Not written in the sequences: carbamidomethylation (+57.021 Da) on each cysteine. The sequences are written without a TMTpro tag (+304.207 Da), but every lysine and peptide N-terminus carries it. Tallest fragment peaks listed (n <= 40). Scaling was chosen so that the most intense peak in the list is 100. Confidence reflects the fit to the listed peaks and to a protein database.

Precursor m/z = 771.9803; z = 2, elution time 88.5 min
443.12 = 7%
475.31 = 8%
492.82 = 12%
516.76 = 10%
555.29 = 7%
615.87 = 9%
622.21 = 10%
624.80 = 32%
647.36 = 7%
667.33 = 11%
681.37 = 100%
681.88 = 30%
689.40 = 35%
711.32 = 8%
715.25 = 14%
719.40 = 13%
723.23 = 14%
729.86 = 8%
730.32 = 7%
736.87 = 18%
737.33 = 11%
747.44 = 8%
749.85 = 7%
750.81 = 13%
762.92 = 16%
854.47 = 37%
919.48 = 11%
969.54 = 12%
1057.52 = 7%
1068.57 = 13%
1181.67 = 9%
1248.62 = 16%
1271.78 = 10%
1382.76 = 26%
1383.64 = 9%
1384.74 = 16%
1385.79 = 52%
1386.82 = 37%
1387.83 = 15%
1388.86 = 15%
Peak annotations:
y8: 854.47
y9 +D: 969.54
y10 +V: 1068.57
y11 +L: 1181.67
b2 +GL: 475.31
b4 +VD: 689.40
b10: 1271.78
precursor-H2O++: 762.92
Candidate: GLVDLTVVAVPR [strong, 90%]
Modified residues: only the fixed ones | Theoretical neutral mass: 1541.9466 Da | Intensity explained: 20% | Bond coverage: 5 of 11 | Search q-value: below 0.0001 | Species: Streptomyces formicae | Precursor neutral mass: 1541.946 Da | Order not fixed by the main ion series: L5-V10, P11-R12

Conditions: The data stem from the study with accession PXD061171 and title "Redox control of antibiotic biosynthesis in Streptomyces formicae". The sample was sourced from Streptomyces formicae. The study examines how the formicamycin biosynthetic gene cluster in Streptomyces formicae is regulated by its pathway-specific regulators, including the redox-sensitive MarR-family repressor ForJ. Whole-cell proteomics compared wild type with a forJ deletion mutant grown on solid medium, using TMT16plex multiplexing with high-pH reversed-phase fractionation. Sample conditions: material: whole-cell biomass; medium: SFM agar; time: 5 days growth. Peptides were generated by digestion with trypsin. Run on Orbitrap Eclipse, fragmented with CID. Fragment m/z values are accurate only to about 0.5.